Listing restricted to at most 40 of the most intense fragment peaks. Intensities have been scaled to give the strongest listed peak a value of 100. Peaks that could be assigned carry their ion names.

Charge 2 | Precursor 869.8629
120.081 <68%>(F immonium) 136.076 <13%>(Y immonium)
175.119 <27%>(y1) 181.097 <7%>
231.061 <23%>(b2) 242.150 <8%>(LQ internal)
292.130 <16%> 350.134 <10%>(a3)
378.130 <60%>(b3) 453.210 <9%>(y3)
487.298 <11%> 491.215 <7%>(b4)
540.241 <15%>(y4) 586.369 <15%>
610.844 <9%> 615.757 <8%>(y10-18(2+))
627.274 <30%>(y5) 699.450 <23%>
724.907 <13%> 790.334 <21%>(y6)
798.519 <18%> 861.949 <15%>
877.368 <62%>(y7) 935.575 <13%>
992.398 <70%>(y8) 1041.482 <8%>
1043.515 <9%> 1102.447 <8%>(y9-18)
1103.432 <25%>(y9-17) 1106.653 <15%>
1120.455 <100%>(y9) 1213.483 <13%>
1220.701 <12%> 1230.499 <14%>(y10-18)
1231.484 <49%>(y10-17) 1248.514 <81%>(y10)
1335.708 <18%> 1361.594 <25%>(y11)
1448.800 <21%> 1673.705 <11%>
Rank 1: DDFLQQN[+0.9840]SYSSYDR
Confidence: near certain
Matched intensity: 75% | Bond coverage: 11 of 13 | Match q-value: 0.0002 | Precursor neutral mass: 1737.711 Da

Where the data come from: Organisms in this study: Spodoptera frugiperda and Trichoplusia ni. Sample conditions: strain: High Five; material: cells; extract: tryptic peptides, high pH reversed-phase prefractionated; method: MaxQuant Andromeda peak list, HCD FTMS. Digestion was done with trypsin. Peaks come from MaxQuant's processed lists, in which most multiply charged fragments are given as 1+.